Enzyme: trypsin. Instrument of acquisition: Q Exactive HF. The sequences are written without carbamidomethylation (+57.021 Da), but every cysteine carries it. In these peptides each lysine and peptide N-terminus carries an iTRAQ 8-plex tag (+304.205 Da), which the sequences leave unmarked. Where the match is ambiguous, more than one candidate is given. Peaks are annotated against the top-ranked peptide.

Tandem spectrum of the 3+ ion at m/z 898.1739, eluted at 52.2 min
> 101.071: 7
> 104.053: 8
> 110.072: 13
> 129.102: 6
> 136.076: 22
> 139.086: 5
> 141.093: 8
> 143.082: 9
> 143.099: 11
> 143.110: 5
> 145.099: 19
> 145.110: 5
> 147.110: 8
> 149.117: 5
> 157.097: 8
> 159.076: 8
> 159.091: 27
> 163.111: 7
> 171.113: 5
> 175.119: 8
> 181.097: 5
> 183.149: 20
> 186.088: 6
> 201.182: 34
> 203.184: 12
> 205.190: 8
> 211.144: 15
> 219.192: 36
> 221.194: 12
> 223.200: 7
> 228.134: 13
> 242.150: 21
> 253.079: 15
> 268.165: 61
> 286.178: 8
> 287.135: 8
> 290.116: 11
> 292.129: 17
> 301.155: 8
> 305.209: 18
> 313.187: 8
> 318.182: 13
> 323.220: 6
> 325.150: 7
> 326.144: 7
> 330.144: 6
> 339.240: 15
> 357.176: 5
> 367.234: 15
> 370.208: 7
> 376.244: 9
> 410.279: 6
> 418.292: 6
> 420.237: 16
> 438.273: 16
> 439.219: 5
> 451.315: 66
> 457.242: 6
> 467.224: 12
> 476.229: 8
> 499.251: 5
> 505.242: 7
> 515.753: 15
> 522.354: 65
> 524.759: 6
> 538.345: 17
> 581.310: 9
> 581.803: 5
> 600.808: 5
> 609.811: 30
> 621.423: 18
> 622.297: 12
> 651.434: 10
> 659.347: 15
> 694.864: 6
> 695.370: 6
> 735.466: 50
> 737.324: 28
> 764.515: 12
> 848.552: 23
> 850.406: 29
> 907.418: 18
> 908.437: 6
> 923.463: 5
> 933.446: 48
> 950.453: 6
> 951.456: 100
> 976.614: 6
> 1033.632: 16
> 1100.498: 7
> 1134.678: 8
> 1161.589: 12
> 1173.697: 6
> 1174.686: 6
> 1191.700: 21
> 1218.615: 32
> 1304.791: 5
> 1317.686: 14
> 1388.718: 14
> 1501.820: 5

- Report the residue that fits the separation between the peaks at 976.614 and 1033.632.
  The separation is 57.018, consistent with glycine (G) at residue mass 57.021.

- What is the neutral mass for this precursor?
  First m/z − 1.00728, then × 3: 2691.500 Da.

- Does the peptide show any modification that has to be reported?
  No modifications to list.

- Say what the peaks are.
  - y1, 451.315
- y2, 522.354
- y3, 621.423
- y4, 735.466
- y5, 848.552
- y6, 976.614
- y7, 1033.632
- y8, 1134.678
- y9, 1191.700
- y10, 1304.791
- b1, 420.237
- b3, 622.297
- b4, 737.324
- b5, 850.406
- b6, 951.456
- b8, 1161.589
- b9, 1218.615
- b10, 1317.686
- b11, 1388.718
- b12, 1501.820
- y9-H2O, 1173.697
- y9-NH3, 1174.686
- b6-H2O, 933.446
- a6, 923.463
- internal-GV-CO, 129.102
- internal-GV, 157.097
- internal-GT, 159.076
- internal-LG, 171.113
- internal-PL-CO, 183.149
- internal-GQ, 186.088
- internal-PL, 211.144
- internal-IN, 228.134
- internal-QI, 242.150
- internal-PLG, 268.165
- internal-TGQ, 287.135
- internal-PLGV, 367.234
- internal-PLGVA, 438.273
- imm Q, 101.071

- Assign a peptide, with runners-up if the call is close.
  {"DSDDLTPLGVALGTGQINVAK": "very strong, 99%"}

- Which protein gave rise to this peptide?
  Ankyrin repeat and FYVE domain-containing protein 1 (C7M84_020834, A0A423SAZ8), residues 583 to 603.

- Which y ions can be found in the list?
  y1, y2, y3, y4, y5, y6, y7, y8, y9 and y10.